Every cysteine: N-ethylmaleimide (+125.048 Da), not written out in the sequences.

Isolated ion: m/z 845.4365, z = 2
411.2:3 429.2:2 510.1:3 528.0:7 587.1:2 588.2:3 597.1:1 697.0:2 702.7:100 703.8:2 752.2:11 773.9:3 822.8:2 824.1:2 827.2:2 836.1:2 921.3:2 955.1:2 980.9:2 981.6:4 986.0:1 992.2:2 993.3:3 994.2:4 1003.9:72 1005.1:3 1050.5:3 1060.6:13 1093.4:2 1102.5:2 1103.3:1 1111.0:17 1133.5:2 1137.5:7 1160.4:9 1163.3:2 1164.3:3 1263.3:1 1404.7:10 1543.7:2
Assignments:
- y5, 588.2
- y13^2, 702.7
- y14^2, 752.2
- y9, 1050.5
- y10, 1137.5
- y13, 1404.7
Possible peptides: {"SVVPGLSEADFQEIAK": "99%"}
Modifications: none
Calculated mass: 1688.8621 Da
Precursor error: -2.2 ppm
Matched intensity: 43%
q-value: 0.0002
Measured neutral mass: 1688.858 Da

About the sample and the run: Cleavage enzyme: trypsin. The fragmentation method was CID, and the measurements were made on Orbitrap Fusion Lumos. The fragment scans are low resolution (about ±0.5 m/z).